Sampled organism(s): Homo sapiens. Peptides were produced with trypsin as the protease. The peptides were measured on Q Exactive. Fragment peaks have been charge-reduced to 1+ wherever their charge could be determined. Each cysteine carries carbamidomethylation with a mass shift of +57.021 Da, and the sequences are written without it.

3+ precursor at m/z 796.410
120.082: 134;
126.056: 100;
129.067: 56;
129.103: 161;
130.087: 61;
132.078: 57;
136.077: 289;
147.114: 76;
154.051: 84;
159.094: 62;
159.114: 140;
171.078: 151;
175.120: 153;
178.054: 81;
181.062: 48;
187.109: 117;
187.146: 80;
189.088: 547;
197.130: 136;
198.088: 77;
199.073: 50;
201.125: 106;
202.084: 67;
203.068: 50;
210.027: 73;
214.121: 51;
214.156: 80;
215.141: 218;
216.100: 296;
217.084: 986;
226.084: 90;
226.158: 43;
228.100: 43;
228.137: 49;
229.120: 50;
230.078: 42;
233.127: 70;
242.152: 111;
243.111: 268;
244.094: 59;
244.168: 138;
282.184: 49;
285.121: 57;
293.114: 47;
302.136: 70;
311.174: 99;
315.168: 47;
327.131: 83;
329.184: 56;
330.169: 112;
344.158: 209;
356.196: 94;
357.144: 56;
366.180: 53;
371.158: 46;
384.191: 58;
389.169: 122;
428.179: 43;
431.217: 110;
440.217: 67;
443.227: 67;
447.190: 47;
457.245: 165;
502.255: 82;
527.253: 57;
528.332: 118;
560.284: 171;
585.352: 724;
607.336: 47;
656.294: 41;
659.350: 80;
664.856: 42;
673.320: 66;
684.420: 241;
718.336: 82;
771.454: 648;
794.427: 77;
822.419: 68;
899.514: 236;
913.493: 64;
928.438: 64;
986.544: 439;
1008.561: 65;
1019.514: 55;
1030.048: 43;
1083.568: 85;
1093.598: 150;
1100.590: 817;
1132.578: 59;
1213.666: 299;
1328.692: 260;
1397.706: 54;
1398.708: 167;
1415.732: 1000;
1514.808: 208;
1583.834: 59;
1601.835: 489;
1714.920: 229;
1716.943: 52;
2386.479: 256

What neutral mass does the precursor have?
2386.208 Da, which is the difference m/z − 1.00728 multiplied by 3.

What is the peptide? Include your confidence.
SEITNQLSVSDINSQSVGGARPK (prob. 99%)

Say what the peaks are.
y1+ at 147.114; y2+ at 244.168; y5+ at 528.332; y6+ at 585.352; y7+ at 684.420; y8+ at 771.454; y9+ at 899.514; y10+ at 986.544; y11+ at 1100.590; y12+ at 1213.666; y12++ at 607.336; y13+ at 1328.692; y13++ at 664.856; y14+ at 1415.732; y15+ at 1514.808; y16+ at 1601.835; y17+ at 1714.920; b2+ at 217.084; b3+ at 330.169; b4+ at 431.217; b6+ at 673.320; y1-H2O+ at 129.103; y1-NH3+ at 130.087; y2-H2O+ at 226.158; y11-NH3+ at 1083.568; y14-NH3+ at 1398.708; y16-H2O+ at 1583.834; b2-H2O+ at 199.073; b5-H2O+ at 527.253; b6-NH3+ at 656.294; a2+ at 189.088; int GA at 129.067; int SV-CO at 159.114; int SV at 187.109; int IT-CO at 187.146; int IT-H2O at 197.130; int TN-H2O at 198.088; int LS at 201.125; int NS at 202.084; int SD at 203.068; int VGG at 214.121; int QL-CO at 214.156; int IT at 215.141; int TN at 216.100; int IN at 228.137; int DI at 229.120; int QL at 242.152; int NQ at 243.111; int VSD at 302.136; int ITN-H2O at 311.174; int INS at 315.168; int ITN at 329.184; int TNQ at 344.158; int NQL at 356.196; int SVSD at 389.169; int NQLS at 443.227; int ITNQ at 457.245

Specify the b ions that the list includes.
b2, b3, b4 and b6.

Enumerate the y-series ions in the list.
y1, y2, y5, y6, y7, y8, y9, y10, y11, y12, y13, y14, y15, y16 and y17.

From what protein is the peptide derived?
Zinc finger FYVE domain-containing protein 16 (ZFYVE16, Q7Z3T8), residues 628 to 650.

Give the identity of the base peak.
The signal at m/z 1415.732 is annotated y14+: the last 14 residues (SDINSQSVGGARPK), charge 1+.